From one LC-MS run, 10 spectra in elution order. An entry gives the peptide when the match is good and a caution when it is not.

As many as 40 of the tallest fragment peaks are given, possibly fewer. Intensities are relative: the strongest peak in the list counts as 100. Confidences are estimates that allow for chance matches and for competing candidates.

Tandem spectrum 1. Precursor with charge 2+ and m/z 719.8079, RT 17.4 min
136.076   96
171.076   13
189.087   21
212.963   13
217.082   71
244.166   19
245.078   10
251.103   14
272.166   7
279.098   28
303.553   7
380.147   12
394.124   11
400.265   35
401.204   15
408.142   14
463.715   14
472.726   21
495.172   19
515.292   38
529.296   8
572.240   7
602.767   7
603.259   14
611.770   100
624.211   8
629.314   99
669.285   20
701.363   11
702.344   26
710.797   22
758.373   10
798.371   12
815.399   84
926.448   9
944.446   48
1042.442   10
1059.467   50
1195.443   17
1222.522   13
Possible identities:
* TDYDEGQDDRPK (confidence 99%)
PTMs: none
Chemical formula: C58H87N17O26
Bonds covered: 9 of 11
Labelled peaks: immonium Y 136.076 | a(2) 189.087 | b(2) 217.082 | y(2) 244.166 | int DE 245.078 | int DY-CO 251.103 | int DY 279.098 | b(3) 380.147 | int DYD 394.124 | y(3) 400.265 | int YDE 408.142 | y(8)-H2O²⁺ 463.715 | y(8)²⁺ 472.726 | b(4) 495.172 | y(4) 515.292 | y(10)-H2O²⁺ 602.767 | y(10)-NH3²⁺ 603.259 | y(10)²⁺ 611.770 | b(5) 624.211 | y(11)²⁺ 669.285 | precursor-H2O²⁺ 710.797 | y(6) 758.373 | y(7)-NH3 798.371 | y(7) 815.399 | y(8) 944.446 | y(9)-NH3 1042.442 | y(9) 1059.467 | b(10) 1195.443 | y(10) 1222.522

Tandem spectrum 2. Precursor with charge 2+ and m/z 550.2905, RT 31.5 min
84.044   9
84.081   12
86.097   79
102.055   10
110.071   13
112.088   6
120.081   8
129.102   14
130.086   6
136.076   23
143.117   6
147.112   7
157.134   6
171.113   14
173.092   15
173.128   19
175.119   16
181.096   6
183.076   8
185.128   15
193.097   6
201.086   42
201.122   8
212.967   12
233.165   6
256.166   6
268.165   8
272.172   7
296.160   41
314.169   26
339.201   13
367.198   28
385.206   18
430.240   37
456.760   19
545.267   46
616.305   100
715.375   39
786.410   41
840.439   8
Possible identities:
* EALAVAN[+0.9840]GTPR (confidence 99%)
PTMs: deamidation on N7
Chemical formula: C46H78N14O17
Bonds covered: 8 of 10
Labelled peaks: immonium E-H2O 84.044 | immonium L/I 86.097 | a(1) 102.055 | immonium R-NH3 112.088 | int AV-CO 143.117 | int AL-CO 157.134 | int AV 171.113 | a(2) 173.092 | y(1) 175.119 | b(2)-H2O 183.076 | int AL 185.128 | b(2) 201.086 | int ALA 256.166 | y(2) 272.172 | b(3)-H2O 296.160 | b(3) 314.169 | b(4)-H2O 367.198 | b(4) 385.206 | y(4) 430.240 | y(5) 545.267 | y(6) 616.305 | y(7) 715.375 | y(8) 786.410

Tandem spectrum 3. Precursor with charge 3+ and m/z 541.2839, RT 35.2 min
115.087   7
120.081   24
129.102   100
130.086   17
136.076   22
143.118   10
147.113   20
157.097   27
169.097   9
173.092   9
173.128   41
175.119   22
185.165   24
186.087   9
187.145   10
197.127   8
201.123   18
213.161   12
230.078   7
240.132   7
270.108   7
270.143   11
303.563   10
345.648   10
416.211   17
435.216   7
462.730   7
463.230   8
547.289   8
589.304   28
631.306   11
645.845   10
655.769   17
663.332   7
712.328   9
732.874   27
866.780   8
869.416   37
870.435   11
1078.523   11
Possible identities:
* GVSSLVGPHGVGASPGDK with an M+1 precursor (confidence 90%)
PTMs: none
Chemical formula: C69H113N21O24
Bonds covered: 8 of 17
Labelled peaks: a(2) 129.102 | y(1)-NH3 130.086 | y(1) 147.113 | b(2) 157.097 | int SL-CO 173.128 | int LV-CO 185.165 | int SL 201.123 | int LV 213.161 | int PGD 270.108 | y(4) 416.211 | y(10)²⁺ 462.730 | y(10)²⁺ M+1 463.230 | y(13)²⁺ 589.304 | y(7) 631.306 | y(14)²⁺ 645.845 | y(16)²⁺ 732.874 | y(12) 1078.523

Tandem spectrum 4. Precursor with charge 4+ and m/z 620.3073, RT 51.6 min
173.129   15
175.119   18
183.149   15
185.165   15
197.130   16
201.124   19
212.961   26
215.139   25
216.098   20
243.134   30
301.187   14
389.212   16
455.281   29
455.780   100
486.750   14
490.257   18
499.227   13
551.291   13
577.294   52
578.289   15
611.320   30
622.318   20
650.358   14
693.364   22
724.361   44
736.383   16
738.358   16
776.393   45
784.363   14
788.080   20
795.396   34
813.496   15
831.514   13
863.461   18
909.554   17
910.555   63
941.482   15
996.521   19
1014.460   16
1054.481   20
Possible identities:
* KHLIEPLQYDEQGMAFSTGQGK with an M+1 precursor (confidence 90%)
PTMs: none
Chemical formula: C109H169N29O35S
Bonds covered: 7 of 21
Labelled peaks: y(4) 389.212 | y(5) 490.257 | y(6) 577.294 | y(7) 724.361 | b(13)²⁺ 776.393 | y(8) 795.396 | b(7)-H2O 813.496 | b(7) 831.514

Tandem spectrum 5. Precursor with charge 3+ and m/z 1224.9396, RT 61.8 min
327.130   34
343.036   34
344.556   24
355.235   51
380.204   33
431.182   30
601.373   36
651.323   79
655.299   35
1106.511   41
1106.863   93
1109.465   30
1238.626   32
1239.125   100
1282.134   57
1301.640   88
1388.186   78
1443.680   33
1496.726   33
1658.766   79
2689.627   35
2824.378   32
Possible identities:
* IQIPNDSQPDSPGPLGPISGVGGGEPGSQSEDNALKR with an M+2 precursor (confidence 60%)
Labelled peaks: int PND 327.130 | b(3) 355.235 | y(5) 601.373 | y(12)²⁺ 651.323 | y(26)²⁺ 1238.626 | y(26)²⁺ M+1 1239.125 | y(27)²⁺ 1282.134 | y(12) 1301.640 | y(29)²⁺ 1388.186 | y(30)-NH3²⁺ 1443.680 | y(34)²⁺ 1658.766

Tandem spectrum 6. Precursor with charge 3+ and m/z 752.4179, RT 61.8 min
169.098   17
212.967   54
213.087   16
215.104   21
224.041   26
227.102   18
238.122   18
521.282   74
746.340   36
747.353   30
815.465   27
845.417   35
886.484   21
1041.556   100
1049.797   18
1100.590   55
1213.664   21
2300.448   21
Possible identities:
* KTILSNQTVDIPENVDINLK with an M+1 precursor (confidence 60%)
Labelled peaks: int VD 215.104 | int PE 227.102 | y(9)²⁺ 521.282 | y(7) 815.465 | b(8) 886.484 | y(9) 1041.556 | b(10) 1100.590 | b(11) 1213.664

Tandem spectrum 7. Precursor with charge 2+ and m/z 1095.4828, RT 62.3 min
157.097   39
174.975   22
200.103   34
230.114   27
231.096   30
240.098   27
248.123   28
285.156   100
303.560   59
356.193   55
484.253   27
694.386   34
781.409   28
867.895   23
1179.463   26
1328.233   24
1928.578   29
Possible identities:
* GVQAQPLSVGYC[+71.0371]DM[+15.9949]EFEQT with an M+1 precursor (confidence 90%)
PTMs: propionamide on C12 and oxidation on M14
Chemical formula: C93H141N23O34S2
Bonds covered: 7 of 18
Labelled peaks: b(2) 157.097 | int QA 200.103 | y(2)-H2O 230.114 | y(2)-NH3 231.096 | y(2) 248.123 | b(3) 285.156 | b(4) 356.193 | b(5) 484.253 | b(7) 694.386 | b(8) 781.409

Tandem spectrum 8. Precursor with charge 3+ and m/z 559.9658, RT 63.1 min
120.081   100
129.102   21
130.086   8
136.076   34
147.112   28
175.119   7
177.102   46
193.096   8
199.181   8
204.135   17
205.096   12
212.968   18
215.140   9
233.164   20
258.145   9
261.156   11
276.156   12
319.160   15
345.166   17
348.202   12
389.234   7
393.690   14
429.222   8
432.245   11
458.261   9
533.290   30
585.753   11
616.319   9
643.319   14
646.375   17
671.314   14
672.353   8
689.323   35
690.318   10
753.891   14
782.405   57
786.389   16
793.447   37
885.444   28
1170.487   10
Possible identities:
* PLHPEDPVFLTLDGK (confidence 99%)
PTMs: none
Chemical formula: C78H120N18O23
Bonds covered: 10 of 14
Labelled peaks: immonium F 120.081 | y(1)-H2O 129.102 | y(1)-NH3 130.086 | y(1) 147.112 | y(2) 204.135 | int LT 215.140 | y(5)-H2O²⁺ 258.145 | y(3) 319.160 | b(6)²⁺ 345.166 | b(3) 348.202 | b(7)²⁺ 393.690 | y(4) 432.245 | y(5) 533.290 | y(6) 646.375 | b(6)-H2O 671.314 | b(6) 689.323 | y(14)-NH3²⁺ 782.405 | b(7) 786.389 | y(7) 793.447 | b(8) 885.444

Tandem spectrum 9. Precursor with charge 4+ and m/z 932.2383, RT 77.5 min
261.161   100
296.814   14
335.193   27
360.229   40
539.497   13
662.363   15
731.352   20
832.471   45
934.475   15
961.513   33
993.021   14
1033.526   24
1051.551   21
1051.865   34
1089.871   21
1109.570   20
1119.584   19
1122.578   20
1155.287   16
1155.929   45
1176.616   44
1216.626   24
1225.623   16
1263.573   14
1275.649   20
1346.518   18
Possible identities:
* LFVVNPQEVHELTPHPDQLGPTVGSAEGLDLVSTK with an M+2 precursor (confidence 80%)
* LFVVN[+0.9840]PQEVHELTPHPDQLGPTVGSAEGLDLVSTK with an M+1 precursor (confidence 5%)
Either deamidation, or the instrument picked a heavier isotope.
Labelled peaks (best match): b(2) 261.161 | y(3) 335.193 | b(3) 360.229 | y(6) 662.363 | y(8) 832.471 | y(9) 961.513 | y(22)²⁺ 1109.570 | y(11) 1119.584 | y(12) 1176.616 | y(24)²⁺ 1216.626 | b(11)-NH3 1275.649

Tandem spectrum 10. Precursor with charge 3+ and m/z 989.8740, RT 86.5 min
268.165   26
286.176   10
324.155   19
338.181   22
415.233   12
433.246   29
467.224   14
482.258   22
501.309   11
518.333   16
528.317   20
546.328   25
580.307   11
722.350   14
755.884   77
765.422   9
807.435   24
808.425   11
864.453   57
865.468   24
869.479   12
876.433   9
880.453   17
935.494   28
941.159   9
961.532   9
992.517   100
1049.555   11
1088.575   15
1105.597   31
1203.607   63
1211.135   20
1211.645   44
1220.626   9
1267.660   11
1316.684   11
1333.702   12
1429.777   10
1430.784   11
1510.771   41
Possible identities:
* ATLFLPPEPGPFPGIVDILGAGGGLLEYR with an M+1 precursor (confidence 99%)
PTMs: none
Chemical formula: C141H216N32O38
Bonds covered: 14 of 28
Labelled peaks: b(3)-H2O 268.165 | b(3) 286.176 | int PPE 324.155 | y(2) 338.181 | b(4)-H2O 415.233 | b(4) 433.246 | y(3) 467.224 | int PGIVD 482.258 | a(5) 518.333 | b(5)-H2O 528.317 | b(5) 546.328 | y(4) 580.307 | y(7) 807.435 | y(8) 864.453 | b(8) 869.479 | y(9) 935.494 | y(10) 992.517 | y(21)²⁺ 1049.555 | y(11)-NH3 1088.575 | y(11) 1105.597 | y(24)²⁺ 1211.135 | y(24)²⁺ M+1 1211.645 | b(12) 1267.660 | y(13)-NH3 1316.684 | y(13) 1333.702

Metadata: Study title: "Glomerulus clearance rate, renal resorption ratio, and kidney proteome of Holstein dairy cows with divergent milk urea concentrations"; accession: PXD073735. The specimen is from Bos taurus. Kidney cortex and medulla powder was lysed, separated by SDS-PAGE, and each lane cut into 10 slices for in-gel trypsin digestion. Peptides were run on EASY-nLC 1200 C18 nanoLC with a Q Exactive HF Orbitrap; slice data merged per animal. Sample conditions: strain: German Holstein; material: kidney cortex and medulla; medium: total mixed ration, 15% crude protein. Protein cleavage by trypsin. The mass spectrometer was Q Exactive HF.